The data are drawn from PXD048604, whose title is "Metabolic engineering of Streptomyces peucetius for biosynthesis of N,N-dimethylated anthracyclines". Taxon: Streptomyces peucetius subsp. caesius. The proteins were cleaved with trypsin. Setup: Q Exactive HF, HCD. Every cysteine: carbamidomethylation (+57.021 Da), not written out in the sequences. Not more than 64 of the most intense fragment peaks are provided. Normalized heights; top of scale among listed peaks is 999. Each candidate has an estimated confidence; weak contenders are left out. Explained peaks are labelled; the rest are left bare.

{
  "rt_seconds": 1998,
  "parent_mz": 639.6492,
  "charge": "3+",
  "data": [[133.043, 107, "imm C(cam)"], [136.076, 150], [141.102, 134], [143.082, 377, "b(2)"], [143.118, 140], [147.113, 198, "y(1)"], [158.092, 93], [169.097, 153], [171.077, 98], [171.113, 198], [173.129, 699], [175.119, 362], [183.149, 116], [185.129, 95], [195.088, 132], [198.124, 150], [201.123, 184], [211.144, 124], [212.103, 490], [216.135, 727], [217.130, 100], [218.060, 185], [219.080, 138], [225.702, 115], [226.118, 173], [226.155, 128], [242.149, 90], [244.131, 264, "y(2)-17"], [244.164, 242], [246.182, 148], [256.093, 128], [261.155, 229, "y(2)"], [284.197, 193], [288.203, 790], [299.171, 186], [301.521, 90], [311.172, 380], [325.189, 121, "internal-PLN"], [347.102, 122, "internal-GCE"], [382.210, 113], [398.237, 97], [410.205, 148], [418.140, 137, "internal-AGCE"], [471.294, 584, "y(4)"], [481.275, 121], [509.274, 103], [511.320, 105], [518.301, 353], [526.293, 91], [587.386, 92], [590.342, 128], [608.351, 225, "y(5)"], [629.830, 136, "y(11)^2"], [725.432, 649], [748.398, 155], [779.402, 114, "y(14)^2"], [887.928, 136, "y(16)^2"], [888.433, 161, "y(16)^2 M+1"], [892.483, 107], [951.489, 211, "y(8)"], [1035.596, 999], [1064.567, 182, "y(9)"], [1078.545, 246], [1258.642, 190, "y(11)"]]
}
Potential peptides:
1) AAGCEAVGHLVEDHPLNK (99%)
Modifications: only the fixed ones; Molecular formula: C81H129N25O27S; Explained intensity: 25%; Bond coverage: 9 of 17; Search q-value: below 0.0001; From protein: Indole-3-glycerol phosphate synthase (OGH68_29360, A0ABY6IDS0); Residues: 89-106; Taxon: Streptomyces peucetius; Observed mass: 1915.926 Da; Order not shown by the fragments: G3-C4, E5-V7, G8-H9, V11-D13, P15-L16